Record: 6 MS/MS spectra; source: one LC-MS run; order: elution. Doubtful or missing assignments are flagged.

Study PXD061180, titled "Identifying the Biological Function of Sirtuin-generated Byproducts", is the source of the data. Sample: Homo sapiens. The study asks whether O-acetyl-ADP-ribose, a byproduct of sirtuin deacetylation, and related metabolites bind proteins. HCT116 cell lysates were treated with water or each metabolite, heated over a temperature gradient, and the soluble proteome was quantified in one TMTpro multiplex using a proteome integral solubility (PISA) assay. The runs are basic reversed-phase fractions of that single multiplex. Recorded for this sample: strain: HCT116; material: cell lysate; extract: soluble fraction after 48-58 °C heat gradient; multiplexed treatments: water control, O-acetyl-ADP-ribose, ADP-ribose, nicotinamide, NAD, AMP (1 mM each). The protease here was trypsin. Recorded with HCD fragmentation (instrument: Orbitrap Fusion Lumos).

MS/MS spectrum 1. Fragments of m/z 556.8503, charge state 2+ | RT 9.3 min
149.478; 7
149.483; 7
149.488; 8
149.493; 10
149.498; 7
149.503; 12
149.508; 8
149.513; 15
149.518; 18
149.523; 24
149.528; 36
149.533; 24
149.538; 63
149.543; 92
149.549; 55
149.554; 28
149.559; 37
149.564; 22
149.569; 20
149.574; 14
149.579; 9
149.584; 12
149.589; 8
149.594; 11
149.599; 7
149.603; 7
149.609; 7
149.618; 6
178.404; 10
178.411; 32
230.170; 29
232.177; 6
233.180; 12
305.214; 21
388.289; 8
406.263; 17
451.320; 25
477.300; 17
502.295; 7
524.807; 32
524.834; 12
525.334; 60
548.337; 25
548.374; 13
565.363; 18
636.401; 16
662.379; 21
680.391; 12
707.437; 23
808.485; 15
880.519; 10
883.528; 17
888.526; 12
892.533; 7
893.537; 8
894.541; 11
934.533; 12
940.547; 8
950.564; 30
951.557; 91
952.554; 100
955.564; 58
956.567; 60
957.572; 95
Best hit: no reliable match

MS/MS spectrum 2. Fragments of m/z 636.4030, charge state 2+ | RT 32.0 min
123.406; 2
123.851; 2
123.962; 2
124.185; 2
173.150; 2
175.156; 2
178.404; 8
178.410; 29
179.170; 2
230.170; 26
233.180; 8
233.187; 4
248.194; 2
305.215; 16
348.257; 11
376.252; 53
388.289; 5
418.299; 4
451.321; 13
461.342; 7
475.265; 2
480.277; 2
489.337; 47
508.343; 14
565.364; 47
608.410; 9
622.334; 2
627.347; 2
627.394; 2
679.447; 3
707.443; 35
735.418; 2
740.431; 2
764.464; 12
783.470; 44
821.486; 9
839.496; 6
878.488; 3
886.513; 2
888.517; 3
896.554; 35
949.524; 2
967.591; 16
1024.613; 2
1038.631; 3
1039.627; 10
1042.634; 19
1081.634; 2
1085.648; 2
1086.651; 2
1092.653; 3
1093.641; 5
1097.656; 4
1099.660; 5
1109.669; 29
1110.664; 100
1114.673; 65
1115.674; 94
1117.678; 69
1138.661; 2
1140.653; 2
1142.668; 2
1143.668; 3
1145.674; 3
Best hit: unidentified

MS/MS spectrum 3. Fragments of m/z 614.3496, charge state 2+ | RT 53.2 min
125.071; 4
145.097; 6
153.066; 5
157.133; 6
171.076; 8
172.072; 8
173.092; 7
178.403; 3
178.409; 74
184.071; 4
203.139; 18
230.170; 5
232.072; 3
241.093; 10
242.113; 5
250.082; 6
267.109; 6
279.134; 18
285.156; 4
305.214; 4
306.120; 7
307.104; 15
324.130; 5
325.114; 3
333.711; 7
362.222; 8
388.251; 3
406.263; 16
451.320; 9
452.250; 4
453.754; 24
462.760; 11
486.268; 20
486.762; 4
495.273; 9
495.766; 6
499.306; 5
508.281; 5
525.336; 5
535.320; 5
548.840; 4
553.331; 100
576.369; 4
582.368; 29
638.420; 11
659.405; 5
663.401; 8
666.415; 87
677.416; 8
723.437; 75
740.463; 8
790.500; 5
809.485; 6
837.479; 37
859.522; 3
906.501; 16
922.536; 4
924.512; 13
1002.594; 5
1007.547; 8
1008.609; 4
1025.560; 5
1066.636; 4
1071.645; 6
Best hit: none found

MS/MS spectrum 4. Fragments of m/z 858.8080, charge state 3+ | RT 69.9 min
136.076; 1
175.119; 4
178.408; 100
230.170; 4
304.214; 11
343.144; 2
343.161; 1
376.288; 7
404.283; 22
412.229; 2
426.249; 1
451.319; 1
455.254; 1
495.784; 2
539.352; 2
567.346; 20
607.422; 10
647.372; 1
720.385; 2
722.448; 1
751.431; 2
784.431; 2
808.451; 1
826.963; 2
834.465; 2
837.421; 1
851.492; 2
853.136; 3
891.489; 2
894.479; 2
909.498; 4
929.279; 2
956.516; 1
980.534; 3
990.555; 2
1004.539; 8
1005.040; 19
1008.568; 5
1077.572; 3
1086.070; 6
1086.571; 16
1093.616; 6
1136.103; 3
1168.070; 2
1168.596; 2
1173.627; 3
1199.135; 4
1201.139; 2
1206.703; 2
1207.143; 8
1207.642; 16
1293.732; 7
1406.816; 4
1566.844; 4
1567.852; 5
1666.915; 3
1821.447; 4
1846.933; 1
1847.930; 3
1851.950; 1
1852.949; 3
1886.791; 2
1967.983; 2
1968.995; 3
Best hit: unassigned

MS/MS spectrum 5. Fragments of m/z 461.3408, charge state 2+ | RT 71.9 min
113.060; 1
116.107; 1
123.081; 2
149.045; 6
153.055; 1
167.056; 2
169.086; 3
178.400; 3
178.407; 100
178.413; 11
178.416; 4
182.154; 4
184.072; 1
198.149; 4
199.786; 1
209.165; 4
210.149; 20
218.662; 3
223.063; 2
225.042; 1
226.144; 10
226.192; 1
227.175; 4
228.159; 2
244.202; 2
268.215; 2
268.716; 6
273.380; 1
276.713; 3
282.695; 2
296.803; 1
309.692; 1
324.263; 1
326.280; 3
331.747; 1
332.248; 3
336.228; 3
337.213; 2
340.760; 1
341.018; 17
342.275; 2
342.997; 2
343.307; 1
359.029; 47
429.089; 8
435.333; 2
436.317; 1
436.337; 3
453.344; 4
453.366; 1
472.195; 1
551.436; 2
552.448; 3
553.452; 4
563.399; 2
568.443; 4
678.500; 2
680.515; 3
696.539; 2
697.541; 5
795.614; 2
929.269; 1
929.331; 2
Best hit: no peptide assigned

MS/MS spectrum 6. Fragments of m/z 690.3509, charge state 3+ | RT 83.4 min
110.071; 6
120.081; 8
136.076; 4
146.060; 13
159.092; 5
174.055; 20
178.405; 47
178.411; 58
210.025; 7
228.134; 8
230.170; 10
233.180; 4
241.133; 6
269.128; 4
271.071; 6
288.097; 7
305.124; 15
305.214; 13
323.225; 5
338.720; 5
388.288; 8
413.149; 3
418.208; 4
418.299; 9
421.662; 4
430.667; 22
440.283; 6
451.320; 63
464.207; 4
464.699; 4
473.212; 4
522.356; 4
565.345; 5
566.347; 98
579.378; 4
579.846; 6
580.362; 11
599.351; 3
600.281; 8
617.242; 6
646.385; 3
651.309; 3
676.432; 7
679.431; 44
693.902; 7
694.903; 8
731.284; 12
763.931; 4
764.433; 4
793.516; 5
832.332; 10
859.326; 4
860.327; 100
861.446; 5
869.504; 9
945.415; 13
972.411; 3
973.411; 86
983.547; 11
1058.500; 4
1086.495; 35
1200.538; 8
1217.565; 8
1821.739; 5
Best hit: no confident match